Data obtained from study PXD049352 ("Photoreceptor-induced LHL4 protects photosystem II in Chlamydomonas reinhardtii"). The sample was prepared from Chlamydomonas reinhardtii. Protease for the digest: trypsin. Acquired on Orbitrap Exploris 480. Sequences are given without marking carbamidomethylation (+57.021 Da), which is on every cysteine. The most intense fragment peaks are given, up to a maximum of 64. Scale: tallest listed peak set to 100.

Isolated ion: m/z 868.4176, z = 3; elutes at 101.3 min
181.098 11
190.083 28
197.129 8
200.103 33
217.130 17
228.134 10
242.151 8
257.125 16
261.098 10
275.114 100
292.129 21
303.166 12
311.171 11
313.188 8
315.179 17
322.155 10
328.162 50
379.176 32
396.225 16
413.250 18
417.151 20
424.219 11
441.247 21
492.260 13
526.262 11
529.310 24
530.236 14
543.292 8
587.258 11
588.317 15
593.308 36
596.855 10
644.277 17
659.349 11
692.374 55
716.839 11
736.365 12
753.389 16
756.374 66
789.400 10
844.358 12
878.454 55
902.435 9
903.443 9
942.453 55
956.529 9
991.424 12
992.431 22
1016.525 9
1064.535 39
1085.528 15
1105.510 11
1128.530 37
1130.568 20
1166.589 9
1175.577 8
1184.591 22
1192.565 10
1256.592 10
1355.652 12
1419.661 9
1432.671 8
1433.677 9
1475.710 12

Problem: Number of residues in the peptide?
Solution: 24 residues in total.

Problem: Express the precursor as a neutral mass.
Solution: M = (m/z − 1.00728) × 3 = 2602.231 Da.

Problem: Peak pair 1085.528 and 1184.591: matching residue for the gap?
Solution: The difference is 99.063, which corresponds to valine (V), residue mass 99.068.

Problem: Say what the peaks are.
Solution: 311.171 int(PVN) | 315.179 y3-CH4SO | 322.155 y2 | 379.176 y3 | 492.260 y4 | 526.262 b7 | 529.310 y5-CH4SO | 593.308 y5 | 692.374 y6-CH4SO | 736.365 b9-NH3 | 753.389 b9 | 756.374 y6 | 878.454 y7-CH4SO | 942.453 y7 | 1064.535 y8-CH4SO | 1085.528 b13 | 1128.530 y8 | 1166.589 b14-H2O | 1184.591 b14 | 1256.592 y9 | 1355.652 y10-CH4SO | 1419.661 y10 | 1475.710 b16

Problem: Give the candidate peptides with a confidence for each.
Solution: {"GGASGPVNISTSGVYQWWYTIGM[Oxidation]R": "99%"}

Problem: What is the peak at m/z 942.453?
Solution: The peak at m/z 942.453 is y7: the last 7 residues (WYTIGMR), charge 1+.

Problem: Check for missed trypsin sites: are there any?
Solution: Zero.

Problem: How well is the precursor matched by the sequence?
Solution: The calculated m/z equals 868.4164; accordingly, the error equals +1.3 ppm.